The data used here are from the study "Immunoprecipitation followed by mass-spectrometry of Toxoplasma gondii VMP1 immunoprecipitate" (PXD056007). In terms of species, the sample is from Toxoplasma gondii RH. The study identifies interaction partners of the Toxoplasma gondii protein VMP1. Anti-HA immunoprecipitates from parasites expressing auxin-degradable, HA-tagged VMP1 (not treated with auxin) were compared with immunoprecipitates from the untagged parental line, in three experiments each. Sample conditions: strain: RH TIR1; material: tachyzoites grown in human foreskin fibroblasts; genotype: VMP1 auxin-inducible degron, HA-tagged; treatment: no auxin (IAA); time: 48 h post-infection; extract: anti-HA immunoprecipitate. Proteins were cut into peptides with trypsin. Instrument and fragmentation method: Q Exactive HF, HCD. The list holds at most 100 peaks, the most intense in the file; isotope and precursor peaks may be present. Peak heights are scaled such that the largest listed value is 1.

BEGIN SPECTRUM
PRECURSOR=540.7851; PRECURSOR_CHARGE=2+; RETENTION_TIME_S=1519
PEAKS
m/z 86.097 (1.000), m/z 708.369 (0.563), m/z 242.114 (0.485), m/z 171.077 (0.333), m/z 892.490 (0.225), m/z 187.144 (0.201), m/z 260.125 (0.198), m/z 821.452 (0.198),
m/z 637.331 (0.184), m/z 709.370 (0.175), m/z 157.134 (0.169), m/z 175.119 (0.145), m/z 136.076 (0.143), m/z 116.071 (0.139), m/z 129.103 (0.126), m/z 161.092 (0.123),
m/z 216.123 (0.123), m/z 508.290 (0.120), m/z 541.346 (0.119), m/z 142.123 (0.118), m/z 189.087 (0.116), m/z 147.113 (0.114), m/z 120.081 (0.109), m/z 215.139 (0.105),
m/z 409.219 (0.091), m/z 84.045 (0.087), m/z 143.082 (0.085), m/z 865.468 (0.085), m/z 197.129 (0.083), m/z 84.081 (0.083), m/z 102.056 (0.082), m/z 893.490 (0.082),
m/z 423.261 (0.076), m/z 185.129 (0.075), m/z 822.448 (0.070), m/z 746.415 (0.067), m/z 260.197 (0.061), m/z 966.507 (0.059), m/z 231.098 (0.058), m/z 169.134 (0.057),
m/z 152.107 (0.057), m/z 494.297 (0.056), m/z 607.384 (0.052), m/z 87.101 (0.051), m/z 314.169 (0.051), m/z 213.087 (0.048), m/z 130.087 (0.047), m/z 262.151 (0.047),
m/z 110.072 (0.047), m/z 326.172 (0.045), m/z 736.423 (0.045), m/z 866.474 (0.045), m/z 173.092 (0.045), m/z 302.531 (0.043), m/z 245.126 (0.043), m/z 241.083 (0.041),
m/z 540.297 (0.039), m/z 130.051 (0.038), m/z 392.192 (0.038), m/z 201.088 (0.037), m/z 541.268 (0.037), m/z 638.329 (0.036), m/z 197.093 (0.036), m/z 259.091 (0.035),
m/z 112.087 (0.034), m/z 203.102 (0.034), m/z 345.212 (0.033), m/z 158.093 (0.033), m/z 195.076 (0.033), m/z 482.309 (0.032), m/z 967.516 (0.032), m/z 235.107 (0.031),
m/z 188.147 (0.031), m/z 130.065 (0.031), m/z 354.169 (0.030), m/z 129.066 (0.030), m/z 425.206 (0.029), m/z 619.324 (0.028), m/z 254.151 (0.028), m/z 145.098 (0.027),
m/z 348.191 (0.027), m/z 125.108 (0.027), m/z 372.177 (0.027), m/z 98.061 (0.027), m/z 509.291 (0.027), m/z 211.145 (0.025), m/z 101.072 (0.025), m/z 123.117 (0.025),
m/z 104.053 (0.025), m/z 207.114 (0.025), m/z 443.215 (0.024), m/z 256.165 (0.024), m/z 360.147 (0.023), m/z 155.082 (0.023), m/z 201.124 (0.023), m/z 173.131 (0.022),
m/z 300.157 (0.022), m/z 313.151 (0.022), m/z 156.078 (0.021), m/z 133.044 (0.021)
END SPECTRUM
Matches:
1. STAIAEVFSR (confidence 90%)
PTMs: none; Molecular formula: C47H77N13O16; Calculated mass: 1079.5611 Da; Precursor error: -5.1 ppm; Bonds covered: 8 of 9; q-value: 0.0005
Interpreted peaks: 86.097 -> imm L/I | 708.369 -> y6 | 242.114 -> b3-H2O | 171.077 -> b2-H2O | 892.490 -> y8 | 260.125 -> b3 | 821.452 -> y7 | 637.331 -> y5 | 709.370 -> y6 13C | 157.134 -> int(AI-CO) | 175.119 -> y1 | 161.092 -> a2 | 508.290 -> y4 | 189.087 -> b2 | 120.081 -> imm F | 409.219 -> y3 | 84.045 -> imm E-H2O | 102.056 -> imm E | 893.490 -> y8 13C | 185.129 -> int(AI) | 87.101 -> imm L/I 13C | 314.169 -> int(IAE) | 262.151 -> y2 | 173.092 -> int(TA) | 245.126 -> y2-NH3 | 392.192 -> y3-NH3 | 201.088 -> int(AE) | 638.329 -> y5 13C | 112.087 -> imm R-NH3 | 158.093 -> y1-NH3 | 235.107 -> int(FS) | 619.324 -> y5-H2O | 145.098 -> int(TA-CO) | 509.291 -> y4 13C | 207.114 -> int(FS-CO) | 256.165 -> int(AIA) | 155.082 -> int(TA-H2O) | 300.157 -> int(AEV)